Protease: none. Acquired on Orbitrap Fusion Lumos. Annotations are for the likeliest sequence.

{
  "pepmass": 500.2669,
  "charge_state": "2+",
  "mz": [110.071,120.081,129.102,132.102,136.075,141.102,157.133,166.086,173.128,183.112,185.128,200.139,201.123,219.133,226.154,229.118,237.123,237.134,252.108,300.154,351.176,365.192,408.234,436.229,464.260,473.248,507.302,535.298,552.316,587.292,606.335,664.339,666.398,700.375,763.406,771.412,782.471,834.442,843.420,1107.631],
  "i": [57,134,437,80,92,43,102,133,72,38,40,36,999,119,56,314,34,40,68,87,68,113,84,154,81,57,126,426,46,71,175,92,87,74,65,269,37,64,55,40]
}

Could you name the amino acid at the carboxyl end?
Phenylalanine, F.

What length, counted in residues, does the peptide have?
It has 9 residues.

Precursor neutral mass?
Neutral mass = 2 × (m/z − 1.00728) = 998.519 Da.

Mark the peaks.
  166.09 y1
  237.12 y2
  473.25 y4
  587.29 y5
  700.38 y6
  771.41 y7
  229.12 b2
  300.15 b3
  664.34 b6
  763.41 b7
  834.44 b8
  201.12 a2
  157.13 int LA-CO
  185.13 int LA
  237.13 int HV
  252.11 int NH
  351.18 int NHV
  365.19 int LNH
  436.23 int ALNH
  464.26 int LNHV
  110.07 imm H
  120.08 imm F

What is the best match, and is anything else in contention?
DLALNHVAF (confidence 99%)

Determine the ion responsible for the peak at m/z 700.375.
That peak, m/z 700.375, is y6: the last 6 residues (LNHVAF), charge 1+.

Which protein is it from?
Signal recognition particle subunit SRP68 (SRP68, Q9UHB9, Homo sapiens), residues 592 to 600.

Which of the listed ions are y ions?
y1, y2, y4, y5, y6 and y7.